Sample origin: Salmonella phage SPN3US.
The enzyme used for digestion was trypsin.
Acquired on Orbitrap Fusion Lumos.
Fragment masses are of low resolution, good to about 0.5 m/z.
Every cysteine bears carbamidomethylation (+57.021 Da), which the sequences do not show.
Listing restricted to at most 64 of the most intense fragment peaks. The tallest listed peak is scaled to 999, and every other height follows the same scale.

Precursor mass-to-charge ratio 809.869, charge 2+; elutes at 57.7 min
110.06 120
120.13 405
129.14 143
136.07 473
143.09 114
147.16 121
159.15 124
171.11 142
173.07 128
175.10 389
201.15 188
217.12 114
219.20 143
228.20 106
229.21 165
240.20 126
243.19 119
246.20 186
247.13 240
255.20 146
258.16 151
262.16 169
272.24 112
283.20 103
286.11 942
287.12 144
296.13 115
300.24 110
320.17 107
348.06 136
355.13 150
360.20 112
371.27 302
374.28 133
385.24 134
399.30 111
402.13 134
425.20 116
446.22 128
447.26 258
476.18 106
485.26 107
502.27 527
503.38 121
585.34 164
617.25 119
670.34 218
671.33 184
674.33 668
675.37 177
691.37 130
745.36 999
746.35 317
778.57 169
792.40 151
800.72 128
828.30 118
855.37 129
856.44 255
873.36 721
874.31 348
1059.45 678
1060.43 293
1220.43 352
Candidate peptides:
* IGDLCWQ(deam)AGDQQAR (confidence 85%)
Modifications: deamidation on Q7 | Monoisotopic mass: 1617.7206 Da | Intensity explained: 44% | Bonds covered: 10 of 13
Assigned peaks: 143.09 is a2; 159.15 is immonium W; 171.11 is b2; 175.10 is y1; 228.20 is y2-H2O; 246.20 is y2; 258.16 is a3; 286.11 is b3; 371.27 is a4; 374.28 is y3; 399.30 is b4; 485.26 is y4-NH3; 502.27 is y4; 503.38 is y4 13C; 617.25 is y5; 674.33 is y6; 675.37 is y6 13C; 745.36 is y7 or b6; 800.72 is p-H2O^2; 856.44 is b7-H2O or y8-H2O; 1060.43 is y9; 1220.43 is y10